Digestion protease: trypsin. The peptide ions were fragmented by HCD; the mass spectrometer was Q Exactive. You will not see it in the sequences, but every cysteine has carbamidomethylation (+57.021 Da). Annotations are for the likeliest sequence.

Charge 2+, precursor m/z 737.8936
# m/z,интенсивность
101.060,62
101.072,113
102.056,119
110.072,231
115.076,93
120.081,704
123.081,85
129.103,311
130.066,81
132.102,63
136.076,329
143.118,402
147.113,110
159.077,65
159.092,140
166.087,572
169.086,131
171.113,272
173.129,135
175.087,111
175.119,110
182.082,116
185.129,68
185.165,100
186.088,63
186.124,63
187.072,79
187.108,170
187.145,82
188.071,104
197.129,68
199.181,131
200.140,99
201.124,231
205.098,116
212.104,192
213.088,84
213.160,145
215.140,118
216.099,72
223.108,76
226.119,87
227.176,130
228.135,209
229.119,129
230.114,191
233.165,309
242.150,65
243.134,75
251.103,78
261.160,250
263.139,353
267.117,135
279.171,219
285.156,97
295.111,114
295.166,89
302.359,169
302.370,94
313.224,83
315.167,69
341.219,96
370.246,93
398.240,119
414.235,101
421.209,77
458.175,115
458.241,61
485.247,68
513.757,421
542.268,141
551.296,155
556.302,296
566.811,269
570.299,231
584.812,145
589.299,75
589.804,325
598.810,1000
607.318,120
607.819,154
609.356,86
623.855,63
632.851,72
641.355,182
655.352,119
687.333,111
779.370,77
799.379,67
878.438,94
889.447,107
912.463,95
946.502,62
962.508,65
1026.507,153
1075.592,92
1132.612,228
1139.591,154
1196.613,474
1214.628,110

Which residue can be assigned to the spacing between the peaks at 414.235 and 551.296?
The peaks are 137.061 apart, matching histidine (H) with residue mass 137.059.

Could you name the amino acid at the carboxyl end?
Phenylalanine [F].

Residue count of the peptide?
14 amino acid residues.

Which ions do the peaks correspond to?
immonium E = 102.056 | immonium H = 110.072 | immonium F = 120.081 | y_1+ = 166.087 | b_2+ = 186.124 | internal LGG = 228.135 | y_2-H2O+ = 261.160 | y_2+ = 279.171 | internal GGLG = 285.156 | b_3+ = 315.167 | internal LGGL = 341.219 | b_4+ = 414.235 | b_9++ = 485.247 | b_10++ = 513.757 | b_5+ = 551.296 | b_11++ = 570.299 | b_12-H2O++ = 589.804 | b_12++ = 598.810 | b_13++ = 655.352 | b_7+ = 799.379 | b_8+ = 912.463 | b_10-CH4SO+ = 962.508 | b_10+ = 1026.507 | b_11-CH4SO+ = 1075.592 | b_12-CH4SO+ = 1132.612 | b_11+ = 1139.591 | b_12+ = 1196.613

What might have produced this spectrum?
KGEVHTM[Oxidation]LGGLGIF (high)

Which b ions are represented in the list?
b2, b3, b4, b5, b7, b8, b9, b10, b11, b12 and b13.

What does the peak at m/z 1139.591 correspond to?
At m/z 1139.591: b_11+, corresponding to the first 11 residues (KGEVHTMLGGL), charge 1+.